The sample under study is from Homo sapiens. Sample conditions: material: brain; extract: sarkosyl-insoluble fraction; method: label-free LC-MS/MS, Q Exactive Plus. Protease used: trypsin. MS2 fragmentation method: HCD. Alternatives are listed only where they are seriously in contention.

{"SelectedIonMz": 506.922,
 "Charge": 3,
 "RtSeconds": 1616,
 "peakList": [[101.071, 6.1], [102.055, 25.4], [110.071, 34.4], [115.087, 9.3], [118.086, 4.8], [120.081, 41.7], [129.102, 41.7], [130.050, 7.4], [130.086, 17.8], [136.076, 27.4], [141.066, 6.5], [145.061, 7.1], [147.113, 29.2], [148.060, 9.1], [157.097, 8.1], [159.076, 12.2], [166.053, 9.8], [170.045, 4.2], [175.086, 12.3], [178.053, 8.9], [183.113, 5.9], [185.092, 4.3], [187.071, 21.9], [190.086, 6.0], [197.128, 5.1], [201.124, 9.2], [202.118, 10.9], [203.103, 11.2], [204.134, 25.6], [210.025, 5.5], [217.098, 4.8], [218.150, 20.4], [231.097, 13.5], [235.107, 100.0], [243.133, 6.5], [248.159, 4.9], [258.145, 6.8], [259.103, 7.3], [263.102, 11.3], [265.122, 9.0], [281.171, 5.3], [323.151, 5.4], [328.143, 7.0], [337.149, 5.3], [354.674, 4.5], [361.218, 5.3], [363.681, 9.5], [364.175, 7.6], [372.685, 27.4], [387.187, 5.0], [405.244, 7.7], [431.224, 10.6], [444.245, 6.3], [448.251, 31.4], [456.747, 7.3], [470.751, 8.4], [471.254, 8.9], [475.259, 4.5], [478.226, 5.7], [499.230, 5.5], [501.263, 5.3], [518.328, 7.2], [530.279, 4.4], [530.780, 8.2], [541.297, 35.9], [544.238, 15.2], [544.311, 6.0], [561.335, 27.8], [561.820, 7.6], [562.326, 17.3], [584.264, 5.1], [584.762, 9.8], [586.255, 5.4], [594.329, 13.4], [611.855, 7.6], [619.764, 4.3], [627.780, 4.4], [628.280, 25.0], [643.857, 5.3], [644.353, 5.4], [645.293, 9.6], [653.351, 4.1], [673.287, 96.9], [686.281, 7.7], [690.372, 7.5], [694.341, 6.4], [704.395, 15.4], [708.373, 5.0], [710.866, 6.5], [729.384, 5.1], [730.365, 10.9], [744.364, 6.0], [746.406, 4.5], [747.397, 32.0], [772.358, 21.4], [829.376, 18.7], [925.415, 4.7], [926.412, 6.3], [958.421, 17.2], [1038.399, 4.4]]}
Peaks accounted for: y1 = 147.113; y2 = 204.134; y3 = 361.218; y4 = 448.251; y5 = 561.335; y5^2 = 281.171; y6 = 690.372; y7 = 747.397; b7 = 673.287; b7^2 = 337.149; b8 = 772.358; b9 = 829.376; b10 = 958.421; y1-H2O = 129.102; y1-NH3 = 130.086; y4-NH3 = 431.224; y5-NH3 = 544.311; y7-H2O = 729.384; y7-NH3 = 730.365; y13-NH3^2 = 694.341; b7-H2O^2 = 328.143; a7 = 645.293; a8 = 744.364; internal GELS = 387.187; imm E = 102.055
Proposed peptide: GGSRGEEVGELSR[Deamidated]GK
How sure: very likely
Mods: citrullination on R13
Bonds covered: 8 of 14
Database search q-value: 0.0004
Source protein: 2',3'-cyclic-nucleotide 3'-phosphodiesterase (CNP, P09543)
Protein's organism: Homo sapiens
Residues the ladder does not order: G1-E7